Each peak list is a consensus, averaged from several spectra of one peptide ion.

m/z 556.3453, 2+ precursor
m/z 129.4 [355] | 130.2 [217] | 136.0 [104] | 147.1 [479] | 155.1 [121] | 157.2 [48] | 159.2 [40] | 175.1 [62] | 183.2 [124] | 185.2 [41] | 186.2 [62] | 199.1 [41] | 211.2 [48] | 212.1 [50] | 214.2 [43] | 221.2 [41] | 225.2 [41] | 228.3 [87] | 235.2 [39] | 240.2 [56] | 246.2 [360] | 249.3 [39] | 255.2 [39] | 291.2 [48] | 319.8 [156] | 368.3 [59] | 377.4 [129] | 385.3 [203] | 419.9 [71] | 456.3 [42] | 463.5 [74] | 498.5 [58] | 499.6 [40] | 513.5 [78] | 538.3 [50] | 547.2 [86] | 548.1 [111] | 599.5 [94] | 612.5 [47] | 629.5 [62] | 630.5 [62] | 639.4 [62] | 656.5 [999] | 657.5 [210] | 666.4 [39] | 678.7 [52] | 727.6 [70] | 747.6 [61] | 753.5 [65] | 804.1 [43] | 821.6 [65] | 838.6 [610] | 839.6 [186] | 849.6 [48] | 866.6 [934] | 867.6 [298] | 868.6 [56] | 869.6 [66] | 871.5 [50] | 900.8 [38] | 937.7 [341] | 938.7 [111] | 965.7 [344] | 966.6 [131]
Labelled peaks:
y1: 147.1
y2: 246.2
y4: 456.3
y5: 513.5
y7: 727.6
b3: 385.3
b4: 498.5
b5: 599.5
b6: 656.5
b7: 753.5
b7(2+): 377.4
b8: 866.6
b9: 965.7
y2-H2O: 228.3
b3-NH3: 368.3
b6-NH3: 639.4
b8-NH3: 849.6
a9 or y9-H2O: 937.7
b6 iso1: 657.5
b8 iso1: 867.6
b9 iso1: 966.6
Top hit: RIDLTGPIVK, 99%
Calculated mass: 1110.6761 Da | Bond coverage: 7 of 9 | Stretches of unproven order: R1-D3

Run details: Sample organism: Zea mays. Spectra were acquired by HCD fragmentation. Fragment tolerance: 0.5 m/z.